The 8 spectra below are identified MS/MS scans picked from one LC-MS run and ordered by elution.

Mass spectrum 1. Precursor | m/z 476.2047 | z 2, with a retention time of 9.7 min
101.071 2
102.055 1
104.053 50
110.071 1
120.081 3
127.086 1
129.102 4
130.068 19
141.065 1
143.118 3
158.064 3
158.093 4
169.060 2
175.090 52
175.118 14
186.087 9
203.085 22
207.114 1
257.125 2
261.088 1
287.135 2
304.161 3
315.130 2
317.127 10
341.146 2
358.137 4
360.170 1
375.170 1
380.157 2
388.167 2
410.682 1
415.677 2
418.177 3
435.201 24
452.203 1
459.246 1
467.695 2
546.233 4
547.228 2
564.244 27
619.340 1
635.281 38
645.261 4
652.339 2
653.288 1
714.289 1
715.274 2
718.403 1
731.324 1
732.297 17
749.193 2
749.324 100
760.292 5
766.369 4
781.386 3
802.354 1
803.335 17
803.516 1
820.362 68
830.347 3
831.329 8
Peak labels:
  175.118 y1 +R
  304.161 y2 +E
  435.201 y3 +M
  564.244 y4 +E
  635.281 y5 +A
  749.324 y6 +N
  375.170 y6^2
  820.362 y7 +A
  410.682 y7^2
  203.085 b2 +MA
  317.127 b3 +N
  388.167 b4 +A
  158.093 y1-17
  287.135 y2-17
  418.177 y3-17
  546.233 y4-18
  732.297 y6-17
  802.354 y7-18
  803.335 y7-17
  175.090 a2
  360.170 a4
  467.695 parent-17^2
  186.087 int. AN
  257.125 int. ANA
  261.088 int. EM
  315.130 int. NAE
  102.055 E immonium
  104.053 M immonium
Leading candidate: MANAEMER
Estimated confidence: 0.99
Elemental formula: C36H62N12O14S2 | Cleavages seen: 7 of 7 | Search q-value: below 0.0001 | Measured neutral mass: 950.395 Da

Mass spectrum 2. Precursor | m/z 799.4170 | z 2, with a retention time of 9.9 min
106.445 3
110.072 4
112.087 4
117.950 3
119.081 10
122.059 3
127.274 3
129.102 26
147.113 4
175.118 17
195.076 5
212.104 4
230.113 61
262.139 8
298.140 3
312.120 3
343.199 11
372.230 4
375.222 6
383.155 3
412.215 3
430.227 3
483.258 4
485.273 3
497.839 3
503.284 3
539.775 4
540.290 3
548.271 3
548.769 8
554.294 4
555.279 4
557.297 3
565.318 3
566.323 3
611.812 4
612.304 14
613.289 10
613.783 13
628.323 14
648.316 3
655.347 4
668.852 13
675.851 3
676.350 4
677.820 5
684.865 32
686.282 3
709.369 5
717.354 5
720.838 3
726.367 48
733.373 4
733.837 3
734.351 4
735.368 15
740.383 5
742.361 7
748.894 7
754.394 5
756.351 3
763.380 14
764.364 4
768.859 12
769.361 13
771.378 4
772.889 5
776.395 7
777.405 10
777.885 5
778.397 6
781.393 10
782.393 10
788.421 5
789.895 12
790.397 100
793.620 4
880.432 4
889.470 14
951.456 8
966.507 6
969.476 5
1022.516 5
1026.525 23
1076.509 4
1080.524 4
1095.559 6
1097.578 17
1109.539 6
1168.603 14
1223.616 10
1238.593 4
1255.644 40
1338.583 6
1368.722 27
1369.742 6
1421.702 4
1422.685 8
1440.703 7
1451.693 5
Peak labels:
  147.113 y1 +K
  262.139 y2 +D
  375.222 y3 +L
  503.284 y4 +Q
  788.421 y6 +RE
  889.470 y7 +T
  1026.525 y8 +H
  1097.578 y9 +A
  1168.603 y10 +A
  1255.644 y11 +S
  628.323 y11^2
  1368.722 y12 +I
  684.865 y12^2
  748.894 y13^2 +Q
  230.113 b2 +TQ
  343.199 b3 +I
  430.227 b4 +S
  709.369 b7 +AAH
  966.507 b9 +TR
  1095.559 b10 +E
  548.271 b10^2
  1223.616 b11 +Q
  612.304 b11^2
  668.852 b12^2 +L
  726.367 b13^2 +D
  129.102 y1-18
  485.273 y4-18
  1080.524 y9-17
  540.290 y9-18^2
  1238.593 y11-17
  675.851 y12-18^2
  676.350 y12-17^2
  740.383 y13-17^2
  212.104 b2-18
  412.215 b4-18
  483.258 b5-18
  554.294 b6-18
  555.279 b6-17
  539.775 b10-17^2
  717.354 b13-18^2
  110.072 H immonium
  112.087 R-17 immonium
Leading candidate: TQISAAHTREQLDK
Estimated confidence: 0.99
Elemental formula: C66H112N22O24 | Cleavages seen: 13 of 13 | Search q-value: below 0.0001 | Measured neutral mass: 1596.819 Da

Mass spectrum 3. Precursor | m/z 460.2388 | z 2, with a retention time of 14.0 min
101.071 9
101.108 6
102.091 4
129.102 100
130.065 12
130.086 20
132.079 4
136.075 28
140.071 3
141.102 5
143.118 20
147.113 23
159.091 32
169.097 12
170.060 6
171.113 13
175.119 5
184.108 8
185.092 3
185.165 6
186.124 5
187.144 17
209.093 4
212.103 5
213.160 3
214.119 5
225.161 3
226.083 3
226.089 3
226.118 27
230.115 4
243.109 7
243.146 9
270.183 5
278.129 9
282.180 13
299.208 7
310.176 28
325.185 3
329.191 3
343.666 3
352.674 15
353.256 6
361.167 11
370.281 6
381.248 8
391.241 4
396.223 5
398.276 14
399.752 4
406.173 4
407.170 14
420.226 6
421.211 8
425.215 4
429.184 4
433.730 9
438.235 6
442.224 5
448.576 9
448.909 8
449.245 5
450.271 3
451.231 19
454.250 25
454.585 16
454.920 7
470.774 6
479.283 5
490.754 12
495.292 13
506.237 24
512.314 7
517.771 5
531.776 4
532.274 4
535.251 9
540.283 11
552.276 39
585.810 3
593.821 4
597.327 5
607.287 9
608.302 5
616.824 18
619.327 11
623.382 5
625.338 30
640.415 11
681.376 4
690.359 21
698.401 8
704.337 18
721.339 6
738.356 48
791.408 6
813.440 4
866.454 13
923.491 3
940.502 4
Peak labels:
  175.119 y1 +R
  278.129 y2 +C
  407.170 y3 +E
  506.237 y4 +V
  619.327 y5 +L
  690.359 y6 +A
  791.408 y7 +T
  230.115 b2 +QT
  212.103 b2-18
  396.223 b4-18
  495.292 b5-18
  101.071 a1
  451.231 parent-18^2
Leading candidate: QTALVECR
Estimated confidence: 0.90
Elemental formula: C37H66N12O13S | Cleavages seen: 7 of 7 | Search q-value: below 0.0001 | Measured neutral mass: 918.463 Da
Probable second peptide in the scan: KGLVNKWNQYK, charge 3, m/z 459.93; its peaks: y1 147.113, b2 186.124, b3 299.208, y2 310.176, b4 398.276, y3 438.235, y4 552.276, b6 640.415, y5 738.356, y6 866.454

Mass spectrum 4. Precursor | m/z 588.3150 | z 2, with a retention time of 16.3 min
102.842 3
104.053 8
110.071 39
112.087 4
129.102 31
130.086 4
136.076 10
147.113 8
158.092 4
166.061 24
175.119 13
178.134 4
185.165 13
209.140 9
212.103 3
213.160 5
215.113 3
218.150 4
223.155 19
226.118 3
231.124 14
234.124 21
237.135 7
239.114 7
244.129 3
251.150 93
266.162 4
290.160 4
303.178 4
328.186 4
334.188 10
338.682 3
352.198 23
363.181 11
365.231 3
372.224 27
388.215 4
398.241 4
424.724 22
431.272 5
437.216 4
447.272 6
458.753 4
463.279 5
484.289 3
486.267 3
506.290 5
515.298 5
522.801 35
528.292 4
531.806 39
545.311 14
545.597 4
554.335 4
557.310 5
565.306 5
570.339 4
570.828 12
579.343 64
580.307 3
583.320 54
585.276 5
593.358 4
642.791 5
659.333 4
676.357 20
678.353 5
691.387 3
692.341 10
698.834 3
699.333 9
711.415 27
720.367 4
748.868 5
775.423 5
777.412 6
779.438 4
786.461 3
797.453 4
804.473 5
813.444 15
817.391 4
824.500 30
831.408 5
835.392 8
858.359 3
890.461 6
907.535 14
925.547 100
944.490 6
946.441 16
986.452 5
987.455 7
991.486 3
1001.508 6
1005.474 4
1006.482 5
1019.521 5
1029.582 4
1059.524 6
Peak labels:
  175.119 y1 +R
  363.181 y3 +MG
  692.341 y6 +SLE
  424.724 y7^2 +R
  213.160 b2 +VL
  328.186 b3 +D
  484.289 b4 +R
  813.444 b7 +SLE
  944.490 b8 +M
  1001.508 b9 +G
  158.092 y1-17
  215.113 y2-17
  831.408 y7-17
  946.441 y8-17
  1059.524 y9-17
  185.165 a2
  104.053 M immonium
  112.087 R-17 immonium
Leading candidate: VLDRSLEMGR
Estimated confidence: 0.90
Elemental formula: C48H86N16O16S | Cleavages seen: 6 of 9 | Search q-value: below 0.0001 | Measured neutral mass: 1174.615 Da
Probable second peptide in the scan: KHVLDYDDVMNKQR, charge 3, m/z 587.63; its peaks: b2 266.162, y2 303.178, b3 365.231, y3 431.272, y4 545.311, y5 676.357, y6 775.423, b8 986.452, y8 1005.474

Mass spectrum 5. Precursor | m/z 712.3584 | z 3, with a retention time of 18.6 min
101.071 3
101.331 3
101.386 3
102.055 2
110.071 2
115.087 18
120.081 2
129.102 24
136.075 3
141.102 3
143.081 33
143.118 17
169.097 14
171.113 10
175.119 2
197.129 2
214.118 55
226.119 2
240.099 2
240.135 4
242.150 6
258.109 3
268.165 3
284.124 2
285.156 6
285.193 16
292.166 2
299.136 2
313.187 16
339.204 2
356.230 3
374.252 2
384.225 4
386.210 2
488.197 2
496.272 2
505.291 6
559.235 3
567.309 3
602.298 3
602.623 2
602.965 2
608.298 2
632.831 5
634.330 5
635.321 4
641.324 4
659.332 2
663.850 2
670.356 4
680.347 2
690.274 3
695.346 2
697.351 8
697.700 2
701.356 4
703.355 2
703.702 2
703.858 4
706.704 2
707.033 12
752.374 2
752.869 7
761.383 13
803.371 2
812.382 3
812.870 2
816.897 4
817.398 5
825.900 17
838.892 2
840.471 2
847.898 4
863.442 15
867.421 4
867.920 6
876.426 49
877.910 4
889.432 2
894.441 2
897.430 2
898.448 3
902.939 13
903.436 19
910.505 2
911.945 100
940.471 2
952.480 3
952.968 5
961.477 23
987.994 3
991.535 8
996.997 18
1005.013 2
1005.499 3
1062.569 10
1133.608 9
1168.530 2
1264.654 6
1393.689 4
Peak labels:
  374.252 y3 +RAK
  505.291 y4 +M
  634.330 y5 +E
  863.442 y7 +TQ
  991.535 y8 +K
  496.272 y8^2
  1062.569 y9 +A
  1133.608 y10 +A
  567.309 y10^2
  1264.654 y11 +M
  632.831 y11^2
  1393.689 y12 +E
  697.351 y12^2
  761.383 y13^2 +Q
  825.900 y14^2 +E
  876.426 y15^2 +T
  911.945 y16^2 +A
  961.477 y17^2 +V
  641.324 y17^3
  996.997 y18^2 +A
  143.081 b2 +AA
  214.118 b3 +A
  313.187 b4 +V
  384.225 b5 +A
  129.102 y1-18
  752.374 y13-18^2
  752.869 y13-17^2
  816.897 y14-18^2
  867.421 y15-18^2
  867.920 y15-17^2
  902.939 y16-18^2
  903.436 y16-17^2
  952.480 y17-18^2
  952.968 y17-17^2
  987.994 y18-18^2
  115.087 a2
  285.193 a4
  356.230 a5
  143.118 int. AV-28
  171.113 int. AV
  240.099 int. EQ-18
  242.150 int. AAV
  258.109 int. EQ
  488.197 int. TEQE
  101.071 Q immonium
  102.055 E immonium
  817.398 y14-18^2 M+1
Leading candidate: AAAVATEQEMAAKTQEMRAK
Estimated confidence: 0.99
Elemental formula: C87H151N27O31S2 | Cleavages seen: 15 of 19 | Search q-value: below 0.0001 | Measured neutral mass: 2134.053 Da

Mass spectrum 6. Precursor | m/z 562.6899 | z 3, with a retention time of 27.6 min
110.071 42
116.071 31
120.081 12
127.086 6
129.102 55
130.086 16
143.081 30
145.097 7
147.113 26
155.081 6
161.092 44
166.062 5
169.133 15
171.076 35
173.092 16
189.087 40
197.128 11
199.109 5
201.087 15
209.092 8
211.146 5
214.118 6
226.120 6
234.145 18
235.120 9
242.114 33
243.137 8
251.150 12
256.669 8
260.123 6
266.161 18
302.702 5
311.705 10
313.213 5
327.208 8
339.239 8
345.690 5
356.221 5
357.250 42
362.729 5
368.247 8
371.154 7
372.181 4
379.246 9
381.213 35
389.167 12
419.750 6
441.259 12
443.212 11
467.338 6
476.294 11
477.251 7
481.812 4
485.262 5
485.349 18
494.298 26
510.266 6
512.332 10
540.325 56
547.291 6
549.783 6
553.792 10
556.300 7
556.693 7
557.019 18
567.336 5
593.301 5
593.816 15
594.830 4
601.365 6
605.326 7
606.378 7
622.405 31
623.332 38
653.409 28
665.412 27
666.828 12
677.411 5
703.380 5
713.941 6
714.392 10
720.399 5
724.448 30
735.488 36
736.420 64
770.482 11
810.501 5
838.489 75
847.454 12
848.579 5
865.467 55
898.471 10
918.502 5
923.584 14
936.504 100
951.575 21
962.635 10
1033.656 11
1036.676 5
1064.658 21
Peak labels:
  147.113 y1 +K
  357.250 y3 +PL
  485.349 y4 +K
  622.405 y5 +H
  311.705 y5^2
  735.488 y6 +L
  368.247 y6^2
  848.579 y7 +I
  481.812 y8^2 +N
  1033.656 y9 +A
  327.208 b3 +GRL
  441.259 b4 +N
  540.325 b5 +V
  653.409 b6 +L
  724.448 b7 +A
  362.729 b7^2
  838.489 b8 +N
  419.750 b8^2
  951.575 b9 +I
  476.294 b9^2
  1064.658 b10 +L
  601.365 b11^2 +H
  665.412 b12^2 +K
  713.941 b13^2 +P
  770.482 b14^2 +L
  129.102 y1-18
  130.086 y1-17
  339.239 y3-18
  467.338 y4-18
  512.332 a5
  810.501 a8
  923.584 a9
  556.693 parent-18^3
  557.019 parent-17^3
  379.246 int. LHK
  110.071 H immonium
Leading candidate: GRLNVLANILHKPLK
Estimated confidence: 0.99
Elemental formula: C77H136N24O18 | Cleavages seen: 12 of 14 | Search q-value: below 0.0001 | Measured neutral mass: 1685.048 Da
Probable second peptide in the scan: STAEIEIFSK, charge 2, m/z 562.80; its peaks: b2 189.087, y2 234.145, b3 260.123, y3 381.213, b4 389.167, y4 494.298, y7 865.467, y8 936.504

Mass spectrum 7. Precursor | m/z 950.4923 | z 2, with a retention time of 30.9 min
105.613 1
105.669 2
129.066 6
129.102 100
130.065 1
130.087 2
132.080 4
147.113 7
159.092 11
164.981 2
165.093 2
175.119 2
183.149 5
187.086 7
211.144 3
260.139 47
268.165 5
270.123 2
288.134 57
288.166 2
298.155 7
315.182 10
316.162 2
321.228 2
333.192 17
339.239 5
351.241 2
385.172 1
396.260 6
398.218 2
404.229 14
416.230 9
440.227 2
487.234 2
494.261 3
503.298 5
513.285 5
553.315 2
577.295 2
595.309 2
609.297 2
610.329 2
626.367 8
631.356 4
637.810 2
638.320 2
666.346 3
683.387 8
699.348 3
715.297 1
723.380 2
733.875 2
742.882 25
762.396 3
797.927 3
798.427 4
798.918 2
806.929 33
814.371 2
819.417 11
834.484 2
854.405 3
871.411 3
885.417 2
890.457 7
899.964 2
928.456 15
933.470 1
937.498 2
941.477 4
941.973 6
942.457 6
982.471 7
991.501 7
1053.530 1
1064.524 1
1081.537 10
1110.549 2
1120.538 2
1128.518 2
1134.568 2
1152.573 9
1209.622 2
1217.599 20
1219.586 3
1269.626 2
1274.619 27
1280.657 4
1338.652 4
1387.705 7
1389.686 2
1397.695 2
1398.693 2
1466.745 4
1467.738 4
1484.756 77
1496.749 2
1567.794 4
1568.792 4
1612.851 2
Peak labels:
  147.113 y1 +K
  333.192 y2 +W
  404.229 y3 +A
  503.298 y4 +V
  631.356 y5 +Q
  762.396 y6 +M
  819.417 y7 +G
  890.457 y8 +A
  991.501 y9 +T
  1120.538 y10 +E
  1217.599 y11 +P
  609.297 y11^2
  1274.619 y12 +G
  637.810 y12^2
  1387.705 y13 +L
  1484.756 y14 +P
  742.882 y14^2
  1612.851 y15 +K
  806.929 y15^2
  899.964 y16^2 +W
  288.134 b2 +TW
  416.230 b3 +K
  513.285 b4 +P
  626.367 b5 +L
  683.387 b6 +G
  1269.626 b12
  1397.695 b13 +Q
  699.348 b13^2
  1496.749 b14 +V
  1567.794 b15 +A
  129.102 y1-18
  130.087 y1-17
  315.182 y2-18
  316.162 y2-17
  1466.745 y14-18
  1467.738 y14-17
  733.875 y14-18^2
  797.927 y15-18^2
  270.123 b2-18
  398.218 b3-18
  260.139 a2
  941.973 parent-17^2
  129.066 int. AG
  183.149 int. PL-28
  211.144 int. PL
  268.165 int. PLG
  339.239 int. KPL
  385.172 int. GPET
  396.260 int. KPLG
  494.261 int. PLGPE
  595.309 int. PLGPET
  159.092 W immonium
  798.427 y15-18^2 M+1
  1398.693 b13 M+1
  1568.792 b15 M+1
Leading candidate: TWKPLGPETAGMQVAWK
Estimated confidence: 0.99
Elemental formula: C88H134N22O23S | Cleavages seen: 16 of 16 | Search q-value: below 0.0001 | Measured neutral mass: 1898.970 Da

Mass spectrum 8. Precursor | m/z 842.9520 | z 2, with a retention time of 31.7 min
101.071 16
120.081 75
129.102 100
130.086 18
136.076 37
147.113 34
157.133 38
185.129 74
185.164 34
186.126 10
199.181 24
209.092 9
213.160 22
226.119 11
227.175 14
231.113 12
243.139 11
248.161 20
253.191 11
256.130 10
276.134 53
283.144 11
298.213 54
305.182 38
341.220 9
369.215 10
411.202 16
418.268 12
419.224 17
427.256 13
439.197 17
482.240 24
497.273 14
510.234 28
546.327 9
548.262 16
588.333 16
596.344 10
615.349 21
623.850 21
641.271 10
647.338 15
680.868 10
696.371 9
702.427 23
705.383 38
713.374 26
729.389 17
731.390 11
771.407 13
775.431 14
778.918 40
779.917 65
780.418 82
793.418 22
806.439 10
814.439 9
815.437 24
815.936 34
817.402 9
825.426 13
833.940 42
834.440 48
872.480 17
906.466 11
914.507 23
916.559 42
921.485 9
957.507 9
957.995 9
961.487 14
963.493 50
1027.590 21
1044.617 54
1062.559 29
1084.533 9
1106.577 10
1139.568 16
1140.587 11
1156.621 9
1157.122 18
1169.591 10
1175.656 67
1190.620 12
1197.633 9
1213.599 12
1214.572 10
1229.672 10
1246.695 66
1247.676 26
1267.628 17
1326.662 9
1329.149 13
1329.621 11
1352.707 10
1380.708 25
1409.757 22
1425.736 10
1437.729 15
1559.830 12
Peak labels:
  147.113 y1 +K
  248.161 y2 +T
  305.182 y3 +G
  418.268 y4 +L
  546.327 y5 +Q
  702.427 y6 +R
  916.559 y8 +TL
  1044.617 y9 +Q
  1175.656 y10 +M
  588.333 y10^2
  1246.695 y11 +A
  623.850 y11^2
  1409.757 y12 +Y
  705.383 y12^2
  778.918 y13^2 +F
  814.439 y14^2 +A
  276.134 b3 +GAF
  439.197 b4 +Y
  510.234 b5 +A
  641.271 b6 +M
  1139.568 b10
  1267.628 b11 +Q
  1380.708 b12 +L
  1437.729 b13 +G
  129.102 y1-18
  130.086 y1-17
  1027.590 y9-17
  1229.672 y11-17
  696.371 y12-18^2
  101.071 a2
  411.202 a4
  482.240 a5
  1352.707 a12
  833.940 parent-18^2
  834.440 parent-17^2
  120.081 F immonium
  136.076 Y immonium
Leading candidate: GAFYAMQTLRQLGTK
Estimated confidence: 0.90
Elemental formula: C75H121N21O21S | Cleavages seen: 13 of 14 | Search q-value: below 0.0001 | Measured neutral mass: 1683.889 Da
Probable second peptide in the scan: IALIEYKDGEKSYILAPTGLQVGMKVESGQK, charge 4, m/z 842.21; its peaks: b2 185.129, b3 298.213, y4 419.224, y6 647.338, y7 775.431, y9 963.493, y10 1062.559, y11 1190.620

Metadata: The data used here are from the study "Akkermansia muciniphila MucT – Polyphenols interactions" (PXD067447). The sample analysed here came from Akkermansia muciniphila ATCC BAA-835. Recorded for this sample: strain: MucT (ATCC BAA-835); material: cells; medium: basal medium; treatment: vehicle control; time: 21 h. The digesting enzyme was trypsin. Instrument: Orbitrap Exploris 480, HCD.